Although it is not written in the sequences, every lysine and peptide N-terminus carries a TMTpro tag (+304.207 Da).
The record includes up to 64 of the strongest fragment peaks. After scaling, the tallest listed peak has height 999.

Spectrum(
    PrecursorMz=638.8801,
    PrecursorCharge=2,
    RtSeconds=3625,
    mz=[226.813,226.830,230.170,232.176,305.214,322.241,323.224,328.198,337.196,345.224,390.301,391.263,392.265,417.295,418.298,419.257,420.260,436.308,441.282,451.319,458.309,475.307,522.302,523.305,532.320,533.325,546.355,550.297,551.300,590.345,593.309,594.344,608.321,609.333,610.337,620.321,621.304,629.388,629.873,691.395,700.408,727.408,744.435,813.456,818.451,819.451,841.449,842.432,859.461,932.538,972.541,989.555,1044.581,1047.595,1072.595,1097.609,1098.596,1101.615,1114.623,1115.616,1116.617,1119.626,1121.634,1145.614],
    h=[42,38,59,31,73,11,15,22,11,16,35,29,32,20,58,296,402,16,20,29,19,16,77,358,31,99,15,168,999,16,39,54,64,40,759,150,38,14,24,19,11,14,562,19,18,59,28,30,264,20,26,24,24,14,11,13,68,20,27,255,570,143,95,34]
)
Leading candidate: LDGTQLGLR
Probability: 99%
Mods: only the fixed ones | Chemical formula: C49[13C]7H98N14[15N]2O17 | Monoisotopic mass: 1275.7471 Da | Explained intensity: 21% | Order not fixed by the main ion series: L8-R9
Peak annotations:
y3 345.224
y4 458.309
y7 744.435
y8 859.461
b1 418.298
b2 533.325
b3 590.345
b4 691.395
b5 819.451
b6 932.538
b7 989.555
y3-NH3 328.198
y4-NH3 441.282
y7-NH3 727.408
y8-H2O 841.449
y8-NH3 842.432
a1 390.301
precursor-H2O^2 629.873
cleaved tag 305.214

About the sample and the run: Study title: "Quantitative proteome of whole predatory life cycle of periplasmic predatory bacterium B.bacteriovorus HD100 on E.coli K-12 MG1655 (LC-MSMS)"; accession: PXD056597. The sample derives from Bdellovibrio bacteriovorus HD100. Experimental condition: strain: HD100 and K-12 MG1655; material: cell pellet; genotype: wild type; medium: Ca/HEPES buffer. Proteins were digested with trypsin. Data acquired on Orbitrap Fusion Lumos.